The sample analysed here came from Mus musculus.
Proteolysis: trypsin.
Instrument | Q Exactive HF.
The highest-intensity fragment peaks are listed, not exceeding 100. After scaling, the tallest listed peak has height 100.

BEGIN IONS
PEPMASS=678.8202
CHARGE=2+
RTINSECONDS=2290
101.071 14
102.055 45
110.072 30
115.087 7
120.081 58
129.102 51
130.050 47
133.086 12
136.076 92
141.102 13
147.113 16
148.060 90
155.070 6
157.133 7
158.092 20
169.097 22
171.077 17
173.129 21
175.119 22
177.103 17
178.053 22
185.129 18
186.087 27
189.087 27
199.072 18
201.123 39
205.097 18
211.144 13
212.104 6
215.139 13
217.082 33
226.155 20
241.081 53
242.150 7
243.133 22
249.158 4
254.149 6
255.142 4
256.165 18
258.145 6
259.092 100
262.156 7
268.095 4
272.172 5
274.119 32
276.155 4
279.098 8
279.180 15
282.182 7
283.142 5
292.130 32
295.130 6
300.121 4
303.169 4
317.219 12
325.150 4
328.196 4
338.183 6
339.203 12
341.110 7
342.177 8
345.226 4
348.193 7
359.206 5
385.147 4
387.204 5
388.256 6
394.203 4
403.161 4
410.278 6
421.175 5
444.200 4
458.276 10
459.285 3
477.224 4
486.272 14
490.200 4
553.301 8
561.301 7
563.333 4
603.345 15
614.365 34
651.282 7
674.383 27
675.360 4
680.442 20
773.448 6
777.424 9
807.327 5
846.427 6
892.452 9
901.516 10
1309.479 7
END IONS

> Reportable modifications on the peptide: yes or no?
Nope.

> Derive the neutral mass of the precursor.
Neutral mass: 1355.626 Da; formula: (m/z − 1.00728) × 2.

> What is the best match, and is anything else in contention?
1. KPALGFYDTSEE (99%)

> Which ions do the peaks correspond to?
y2-H2O 259.092 | immonium Y 136.076 | y1 148.060 | immonium F 120.081 | y1-H2O 130.050 | immonium E 102.055 | b6 614.365 | b2 226.155 | b3-H2O 279.180 | int. PALGF 486.272 | int. PALG 339.203 | b7 777.424 | b8 892.452 | int. PAL 282.182 | int. ALG 242.150 | b4 410.278

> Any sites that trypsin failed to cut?
Missed sites: 0.

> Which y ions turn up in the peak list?
y1.

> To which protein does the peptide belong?
Cell division cycle 5-like protein (Cdc5l, Q6A068), residues 219 to 230; the same sequence is also encoded elsewhere (other genes: 5).